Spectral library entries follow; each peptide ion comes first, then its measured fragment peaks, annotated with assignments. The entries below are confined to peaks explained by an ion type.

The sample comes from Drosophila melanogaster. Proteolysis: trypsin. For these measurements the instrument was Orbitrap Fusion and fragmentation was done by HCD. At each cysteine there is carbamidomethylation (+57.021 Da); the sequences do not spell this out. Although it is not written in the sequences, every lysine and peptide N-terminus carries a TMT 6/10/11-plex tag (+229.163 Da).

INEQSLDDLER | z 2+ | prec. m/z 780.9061
112.0870	123	imm(R-NH3)
158.0922	152	y1-NH3+
175.1187	759	y1+
230.1697	999	cleaved tag
286.1507	61	y2-H2O+
287.1350	61	y2-NH3+
315.2589	246	a1+
343.2539	221	b1+
344.1451	71	int LDD
417.2450	506	y3+
457.2975	145	b2+
532.2724	429	y4+
558.3480	69	a3+
586.3401	135	b3+
630.2689	43	y5-NH3+
647.3006	45	y5+
714.3996	145	b4+
771.8994	48	p-H2O++
772.3994	164	p-NH3++
773.4352	57	a5+
783.4218	65	b5-H2O+
801.4301	163	b5+
847.4156	95	y7+
958.4425	66	y8-NH3+
975.4742	129	y8+
1029.5416	165	b7+
1104.5197	71	y9+
1144.5662	326	b8+
1201.5287	55	y10-NH3+
1218.5558	208	y10+
Est. probability: 0.99

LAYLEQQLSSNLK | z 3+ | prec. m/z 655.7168
136.0758	265	imm(Y)
230.1701	440	cleaved tag
343.2545	201	b1+
376.2752	745	y1+
414.2903	260	b2+
489.3582	222	y2+
577.3550	659	b3+
603.4009	254	y3+
690.4393	999	b4+
777.4644	306	y5+
819.4824	543	b5+
947.5367	255	b6+
Est. probability: 0.99